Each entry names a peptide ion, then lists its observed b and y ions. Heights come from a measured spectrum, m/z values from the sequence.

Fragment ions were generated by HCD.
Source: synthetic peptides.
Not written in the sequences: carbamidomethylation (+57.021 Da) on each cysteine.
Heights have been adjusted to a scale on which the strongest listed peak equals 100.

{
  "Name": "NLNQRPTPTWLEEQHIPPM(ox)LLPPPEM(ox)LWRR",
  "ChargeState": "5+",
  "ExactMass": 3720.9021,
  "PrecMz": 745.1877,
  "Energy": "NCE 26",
  "mzs": [175.12, 228.13, 399.88, 412.72, 511.77, 517.30, 550.79, 556.63, 588.98, 599.31, 604.81, 626.34, 626.68, 653.33, 655.86, 661.35, 672.36, 685.69, 712.40, 723.39, 725.88, 767.05, 801.08, 824.44, 834.44, 838.77, 854.43, 882.97, 900.80, 906.46, 939.49, 939.51, 979.50, 1022.54, 1150.07, 1206.61, 1208.62],
  "intensities": [6, 13, 7, 3, 4, 1, 8, 4, 49, 100, 6, 3, 2, 7, 6, 8, 2, 3, 14, 4, 4, 4, 6, 16, 7, 6, 4, 34, 3, 3, 5, 5, 12, 7, 6, 4, 3],
  "ion": ["y1", "b2", "y9^3", "b7^2", "b9^2", "y3", "y8^2", "y13^3", "y14^3", "y9^2", "b10^2", "b5", "y15^3", "b16^3", "y10^2", "b11^2", "y16^3", "b17^3", "y11^2", "b6", "b12^2", "b19^3", "y19^3", "b7", "y13^2", "y20^3", "b14^2", "y14^2", "y21^3", "y6", "b24^3", "y15^2", "b16^2", "b9", "b19^2", "b20^2", "b10"]
}

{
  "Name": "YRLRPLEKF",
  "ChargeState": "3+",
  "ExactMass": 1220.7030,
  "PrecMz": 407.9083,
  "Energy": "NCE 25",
  "mzs": [166.09, 294.18, 295.18, 317.18, 320.17, 395.23, 400.25, 423.22, 433.26, 451.78, 464.77, 528.82, 529.83, 536.31, 589.36, 633.36],
  "intensities": [41, 3, 10, 2, 2, 1, 7, 1, 1, 4, 39, 100, 13, 1, 1, 3],
  "ion": ["y1", "y2", "b4^2", "y5^2", "b2", "y6^2", "b6^2", "y3", "b3", "y7^2", "b7^2", "b8^2", "y8^2", "y4", "b4", "y5"]
}

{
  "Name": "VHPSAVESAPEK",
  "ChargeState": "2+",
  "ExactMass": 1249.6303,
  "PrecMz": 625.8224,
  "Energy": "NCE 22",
  "mzs": [147.11, 237.13, 334.19, 373.21, 421.22, 444.25, 492.26, 507.76, 531.28, 576.29, 591.32, 660.32, 720.37, 759.39, 807.40, 830.43, 878.44, 917.46, 1014.51],
  "intensities": [1, 87, 1, 2, 1, 1, 1, 8, 1, 8, 1, 1, 1, 1, 1, 1, 1, 1, 100],
  "ion": ["y1", "b2", "b3", "y3", "b4", "y4", "b5", "y10^2", "y5", "y11^2", "b6", "y6", "b7", "y7", "b8", "y8", "b9", "y9", "y10"]
}

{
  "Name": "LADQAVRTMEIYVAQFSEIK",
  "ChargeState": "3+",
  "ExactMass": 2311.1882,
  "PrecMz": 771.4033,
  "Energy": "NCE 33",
  "mzs": [147.11, 185.13, 260.20, 300.16, 389.24, 428.24, 461.26, 476.27, 493.76, 499.25, 542.79, 558.28, 598.32, 599.33, 614.82, 623.34, 696.35, 751.40, 754.42, 822.44, 855.47, 857.95, 907.48, 921.50, 943.00, 986.51, 1007.03, 1064.54, 1084.57, 1100.06, 1115.55, 1197.65, 1228.64, 1326.69, 1391.70],
  "intensities": [18, 27, 25, 12, 8, 6, 1, 27, 1, 7, 1, 42, 3, 1, 13, 36, 5, 28, 7, 100, 7, 7, 13, 54, 11, 10, 9, 28, 36, 13, 83, 8, 44, 4, 17],
  "ion": ["y1", "b2", "y2", "b3", "y3", "b8^2", "y8^2", "y4", "b9^2", "b5", "y9^2", "b10^2", "b6", "y10^2", "b11^2", "y5", "b12^2", "y6", "b7", "y7", "b8", "y14^2", "y15^2", "y8", "y16^2", "b9", "y17^2", "y18^2", "y9", "y19^2", "b10", "y10", "b11", "y11", "b12"]
}

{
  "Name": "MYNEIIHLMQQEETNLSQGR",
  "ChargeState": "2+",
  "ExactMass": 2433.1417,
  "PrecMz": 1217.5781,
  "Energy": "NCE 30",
  "mzs": [175.12, 232.14, 409.15, 447.23, 538.20, 560.32, 651.28, 764.36, 775.41, 830.38, 835.90, 892.44, 901.42, 904.45, 948.98, 1014.51, 1033.49, 1070.53, 1145.55, 1161.55, 1273.61, 1289.61, 1401.67, 1420.65, 1533.73, 1670.79, 1783.88],
  "intensities": [7, 8, 9, 20, 70, 11, 41, 7, 20, 22, 73, 19, 59, 10, 23, 51, 10, 21, 20, 30, 16, 30, 7, 100, 41, 63, 9],
  "ion": ["y1", "y2", "b3", "y4", "b4", "y5", "b5", "b6", "y7", "b13^2", "y14^2", "y15^2", "b7", "y8", "y16^2", "b8", "y9", "y18^2", "b9", "y10", "b10", "y11", "b11", "y12", "y13", "y14", "y15"]
}

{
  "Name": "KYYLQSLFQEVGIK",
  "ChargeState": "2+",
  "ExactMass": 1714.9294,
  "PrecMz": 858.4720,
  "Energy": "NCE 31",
  "mzs": [147.11, 260.20, 292.17, 317.22, 416.29, 448.75, 455.23, 522.28, 545.33, 568.31, 574.82, 586.31, 650.83, 673.39, 696.37, 700.37, 712.89, 728.88, 783.40, 785.42, 794.42, 820.46, 896.49, 933.54, 1020.57, 1043.56, 1148.63, 1171.61, 1261.72, 1300.66, 1399.73, 1424.78, 1456.75, 1569.83, 1587.84],
  "intensities": [37, 14, 29, 64, 49, 1, 36, 2, 24, 34, 1, 7, 12, 25, 23, 1, 1, 3, 9, 2, 1, 56, 22, 30, 100, 17, 68, 12, 50, 20, 8, 55, 14, 5, 17],
  "ion": ["y1", "y2", "b2", "y3", "y4", "b7^2", "b3", "b8^2", "y5", "b4", "y10^2", "b9^2", "b10^2", "y6", "b5", "b11^2", "y12^2", "b12^2", "b6", "b13^2", "y13^2", "y7", "b7", "y8", "y9", "b8", "y10", "b9", "y11", "b10", "b11", "y12", "b12", "b13", "y13"]
}

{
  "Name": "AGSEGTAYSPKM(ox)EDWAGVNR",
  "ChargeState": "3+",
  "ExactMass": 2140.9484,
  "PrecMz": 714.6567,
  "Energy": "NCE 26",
  "mzs": [129.07, 175.12, 216.10, 289.16, 345.14, 445.25, 516.29, 611.29, 659.81, 702.37, 703.33, 784.86, 817.40, 820.38, 849.36, 870.90, 899.41, 946.44, 963.94, 1007.45, 1035.96, 1093.47, 1318.62],
  "intensities": [12, 5, 18, 6, 10, 27, 21, 10, 51, 27, 75, 62, 12, 59, 7, 36, 100, 10, 25, 16, 10, 6, 5],
  "ion": ["b2", "y1", "b3", "y2", "b4", "y4", "y5", "y10^2", "y11^2", "y6", "y12^2", "y13^2", "y7", "y14^2", "b16^2", "y15^2", "y16^2", "y8", "y17^2", "y18^2", "y19^2", "y9", "y11"]
}